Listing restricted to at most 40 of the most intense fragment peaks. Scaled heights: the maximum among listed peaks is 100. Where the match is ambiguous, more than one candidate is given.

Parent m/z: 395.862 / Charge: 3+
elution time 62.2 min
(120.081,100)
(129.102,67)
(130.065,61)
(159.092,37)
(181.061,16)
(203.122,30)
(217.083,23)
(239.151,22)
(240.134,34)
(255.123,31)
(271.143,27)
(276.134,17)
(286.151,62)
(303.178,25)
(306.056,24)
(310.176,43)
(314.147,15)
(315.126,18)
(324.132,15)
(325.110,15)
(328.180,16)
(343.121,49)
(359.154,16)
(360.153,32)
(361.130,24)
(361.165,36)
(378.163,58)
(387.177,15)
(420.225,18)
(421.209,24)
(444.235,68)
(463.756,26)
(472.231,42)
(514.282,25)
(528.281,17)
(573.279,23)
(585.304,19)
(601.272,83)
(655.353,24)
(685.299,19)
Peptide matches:
* REWEFQKY 0.95
Modifications: none
Explained intensity: 39%
Cleavages seen: 4 of 7
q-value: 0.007
Protein: E3 ubiquitin-protein ligase RBX1 (RBX1, P62877)
Location: 99-106
Neutral mass: 1184.564 Da
Ions assigned:
120.081 → imm(F)
159.092 → imm(W)
286.151 → b2
310.176 → y2
420.225 → y3-H2O
421.209 → y3-NH3
444.235 → a3
472.231 → b3
573.279 → a4
585.304 → y4
601.272 → b4

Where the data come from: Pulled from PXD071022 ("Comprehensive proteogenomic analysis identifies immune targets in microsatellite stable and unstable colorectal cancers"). The sample analysed here came from Homo sapiens. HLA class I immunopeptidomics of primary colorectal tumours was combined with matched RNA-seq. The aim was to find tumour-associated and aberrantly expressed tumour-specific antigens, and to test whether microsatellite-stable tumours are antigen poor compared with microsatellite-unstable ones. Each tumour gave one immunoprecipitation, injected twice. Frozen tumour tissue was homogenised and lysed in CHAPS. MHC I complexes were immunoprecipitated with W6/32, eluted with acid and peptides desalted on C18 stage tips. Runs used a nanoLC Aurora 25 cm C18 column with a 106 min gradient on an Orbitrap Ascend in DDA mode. Experimental condition: material: primary tumor tissue (large intestine); clinical group: colorectal adenocarcinoma; extract: HLA class I peptides (W6/32 immunoprecipitation). The spectra come from peptides that were not subjected to protease digestion. Instrument: Orbitrap Ascend.